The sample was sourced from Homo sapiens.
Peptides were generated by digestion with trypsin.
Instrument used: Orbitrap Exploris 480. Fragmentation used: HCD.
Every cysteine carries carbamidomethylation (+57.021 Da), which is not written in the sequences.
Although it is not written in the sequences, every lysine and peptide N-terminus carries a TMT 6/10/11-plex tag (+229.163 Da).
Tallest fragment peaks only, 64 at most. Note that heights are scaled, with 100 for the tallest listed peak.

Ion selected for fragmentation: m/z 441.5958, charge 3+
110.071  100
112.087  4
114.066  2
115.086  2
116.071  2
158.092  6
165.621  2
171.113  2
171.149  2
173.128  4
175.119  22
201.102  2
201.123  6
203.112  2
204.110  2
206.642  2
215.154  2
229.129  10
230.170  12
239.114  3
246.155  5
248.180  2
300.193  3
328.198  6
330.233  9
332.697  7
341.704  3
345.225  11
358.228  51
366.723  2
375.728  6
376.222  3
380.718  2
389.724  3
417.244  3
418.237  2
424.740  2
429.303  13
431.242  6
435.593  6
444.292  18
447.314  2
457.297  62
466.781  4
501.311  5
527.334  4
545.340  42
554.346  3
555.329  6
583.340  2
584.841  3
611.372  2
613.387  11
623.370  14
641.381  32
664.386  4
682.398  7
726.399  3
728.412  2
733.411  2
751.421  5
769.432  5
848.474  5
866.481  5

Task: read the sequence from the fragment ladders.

The neutral mass is 1321.766 Da for the 3+ precursor at m/z 441.5958.

y series, C-terminal end first, starting from the mass of water plus a proton (19.018):
y1 175.119: +156.101 = R
y2 246.155: +71.036 = A
y3 345.225: +99.070 = V
y4 444.292: +99.067 = V
y5 545.340: +101.048 = T
y6 682.398: +137.058 = H
y7 769.432: +87.034 = S
y8 866.481: +97.049 = P
Taking the last y ion from MH+ leaves 456.29 = maybe A + R, or L/I + N, or Q + V, after taking off the terminal +229.16; order not shown

For the b series, read from the N-terminus and start from a proton (1.007):
b1 358.228: +357.221 = Q with the terminal +229.16
b2 457.297: +99.069 = V
b3 554.346: +97.049 = P
b4 641.381: +87.035 = S

The matching peptide is QVPSHTVVAR; 1321.767 Da is its calculated mass.

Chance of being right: 99%
What each peak is: imm. H at 110.07, b2+ at 457.30, b1+ at 358.23, y5+ at 545.34, b4+ at 641.38, y1+ at 175.12, y4+ at 444.29, b4-H2O+ at 623.37, a2+ at 429.30, cleaved tag at 230.17, y3+ at 345.23, a4+ at 613.39, y2-NH3+ at 229.13, a1+ at 330.23, y6-H2O++ at 332.70, y6+ at 682.40, p-H2O+++ at 435.59, b6-H2O++ at 431.24, int TV at 201.12, y1-NH3+ at 158.09, y3-NH3+ at 328.20, y7+ at 769.43, y8+ at 866.48, y7-H2O+ at 751.42, y8-H2O+ at 848.47, y2+ at 246.16, int TV-CO at 173.13, y6-H2O+ at 664.39, y5-H2O+ at 527.33, imm. R-NH3 at 112.09, b3+ at 554.35, y6++ at 341.70, b5++ at 389.72, int HT at 239.11, int TVV at 300.19, b5-H2O++ at 380.72, y8-H2O++ at 424.74, int VA at 171.11